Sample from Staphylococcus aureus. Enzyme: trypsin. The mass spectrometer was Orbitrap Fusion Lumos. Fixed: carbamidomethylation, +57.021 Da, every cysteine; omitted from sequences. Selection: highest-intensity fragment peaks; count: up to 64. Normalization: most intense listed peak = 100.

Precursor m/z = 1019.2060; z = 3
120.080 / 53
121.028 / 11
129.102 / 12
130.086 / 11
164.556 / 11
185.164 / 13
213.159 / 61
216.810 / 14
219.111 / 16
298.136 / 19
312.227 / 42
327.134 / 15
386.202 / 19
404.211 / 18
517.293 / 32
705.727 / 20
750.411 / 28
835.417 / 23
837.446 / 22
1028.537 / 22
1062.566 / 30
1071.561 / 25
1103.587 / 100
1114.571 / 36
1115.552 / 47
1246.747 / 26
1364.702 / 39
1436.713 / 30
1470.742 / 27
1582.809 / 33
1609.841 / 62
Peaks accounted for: 120.080: imm F | 129.102: y1-18 | 130.086: y1-17 | 185.164: a2 | 213.159: b2 | 219.111: AF internal | 312.227: b3 | 386.202: y4-18 | 404.211: y4 | 517.293: y5 | 1103.587: y11 | 1364.702: y13 | 1582.809: y15
Hits: {"LVVVGGGYIGSELGTAFANFGSEVTILEGAK": "uncertain"}